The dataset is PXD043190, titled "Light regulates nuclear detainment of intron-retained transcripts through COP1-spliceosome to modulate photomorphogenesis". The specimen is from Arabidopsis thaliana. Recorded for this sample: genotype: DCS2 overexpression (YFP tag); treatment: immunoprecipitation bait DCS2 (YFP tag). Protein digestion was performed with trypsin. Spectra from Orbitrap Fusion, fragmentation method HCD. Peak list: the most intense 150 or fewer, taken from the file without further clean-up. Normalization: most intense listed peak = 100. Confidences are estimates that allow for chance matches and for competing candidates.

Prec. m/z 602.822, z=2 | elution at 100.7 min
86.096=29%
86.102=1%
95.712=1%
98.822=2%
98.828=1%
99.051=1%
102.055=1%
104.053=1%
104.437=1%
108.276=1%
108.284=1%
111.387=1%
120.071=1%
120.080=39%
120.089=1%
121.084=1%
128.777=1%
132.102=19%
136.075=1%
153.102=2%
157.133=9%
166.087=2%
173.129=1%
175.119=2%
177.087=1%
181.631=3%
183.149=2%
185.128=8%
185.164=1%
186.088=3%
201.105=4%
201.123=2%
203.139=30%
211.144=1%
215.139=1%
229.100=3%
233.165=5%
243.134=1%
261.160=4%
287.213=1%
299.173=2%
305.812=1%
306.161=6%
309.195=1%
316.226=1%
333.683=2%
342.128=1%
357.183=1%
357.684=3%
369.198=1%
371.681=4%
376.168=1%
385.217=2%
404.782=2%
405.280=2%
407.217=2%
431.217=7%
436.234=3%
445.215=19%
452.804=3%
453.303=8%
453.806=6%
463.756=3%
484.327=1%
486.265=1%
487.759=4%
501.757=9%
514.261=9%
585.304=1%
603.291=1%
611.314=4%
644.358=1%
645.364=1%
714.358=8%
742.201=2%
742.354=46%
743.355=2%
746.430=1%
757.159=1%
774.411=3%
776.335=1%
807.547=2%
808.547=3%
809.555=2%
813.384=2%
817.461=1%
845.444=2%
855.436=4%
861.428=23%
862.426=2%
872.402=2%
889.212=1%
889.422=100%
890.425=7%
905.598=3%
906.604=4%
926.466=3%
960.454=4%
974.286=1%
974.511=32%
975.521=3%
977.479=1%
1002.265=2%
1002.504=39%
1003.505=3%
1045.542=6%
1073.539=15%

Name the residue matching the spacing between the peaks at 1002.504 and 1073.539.
Here the gap is 71.035, a match for alanine (A) with its residue mass of 71.037.

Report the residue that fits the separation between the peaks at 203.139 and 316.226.
Gap of 113.087 observed, consistent with residue mass 113.084 for leucine or isoleucine (L/I).

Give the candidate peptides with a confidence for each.
LRDEPMFLAL - 99%

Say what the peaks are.
y1 132.102, y2 203.139, y3 316.226, b3 385.217, b4 514.261, b5 611.314, b5^2 306.161, b6 742.354, b6^2 371.681, b7 889.422, b7^2 445.215, b8 1002.504, b8^2 501.757, b9 1073.539, y2-18 185.128, b7-17 872.402, a4 486.265, a6 714.358, a7 861.428, a8 974.511, a9 1045.542, int PM-28 201.105, int PM 229.100, int FL-28 233.165, int FL 261.160, int DEP 342.128, int PMF 376.168, imm. L/I 86.096, imm. E 102.055, imm. M 104.053, imm. F 120.080, imm. F+i 121.084, b6+i 743.355, a7+i 862.426, b7+i 890.425, a8+i 975.521, b8+i 1003.505